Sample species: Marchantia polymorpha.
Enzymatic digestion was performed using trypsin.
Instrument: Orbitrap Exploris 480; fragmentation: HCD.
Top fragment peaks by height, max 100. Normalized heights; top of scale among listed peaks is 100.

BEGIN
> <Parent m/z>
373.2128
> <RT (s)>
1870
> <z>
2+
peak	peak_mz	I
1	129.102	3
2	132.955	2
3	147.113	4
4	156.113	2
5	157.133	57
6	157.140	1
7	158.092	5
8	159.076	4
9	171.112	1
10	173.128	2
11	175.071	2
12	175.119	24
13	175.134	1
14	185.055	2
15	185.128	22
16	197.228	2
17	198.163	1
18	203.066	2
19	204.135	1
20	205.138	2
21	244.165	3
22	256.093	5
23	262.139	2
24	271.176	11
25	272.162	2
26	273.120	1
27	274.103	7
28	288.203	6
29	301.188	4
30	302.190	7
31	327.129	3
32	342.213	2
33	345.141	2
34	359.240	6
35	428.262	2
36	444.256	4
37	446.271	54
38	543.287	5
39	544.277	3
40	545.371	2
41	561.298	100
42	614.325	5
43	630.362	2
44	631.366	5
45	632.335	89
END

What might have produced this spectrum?
LADSALR, very high, 99%

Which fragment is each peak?
a2 157.133
y1-NH3 158.092
int(SA) 159.076
int(DS-CO) 175.071
y1 175.119
int(DS-H2O) 185.055
b2 185.128
int(DS) 203.066
int(ADS-H2O) 256.093
y2-NH3 271.176
a3 272.162
int(ADS) 274.103
y2 288.203
y3-NH3 342.213
int(ADSA) 345.141
y3 359.240
y4-H2O 428.262
y4 446.271
y5-H2O 543.287
y5-NH3 544.277
y5 561.298
y6-H2O 614.325
y6 632.335

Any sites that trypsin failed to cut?
None present.

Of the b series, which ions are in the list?
b2.

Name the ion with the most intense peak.
The peak at m/z 561.298 is assigned to y5, which represents the last 5 residues (DSALR), charge 1+.

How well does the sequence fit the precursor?
The m/z calculates to 373.2138, so the error is -2.6 ppm.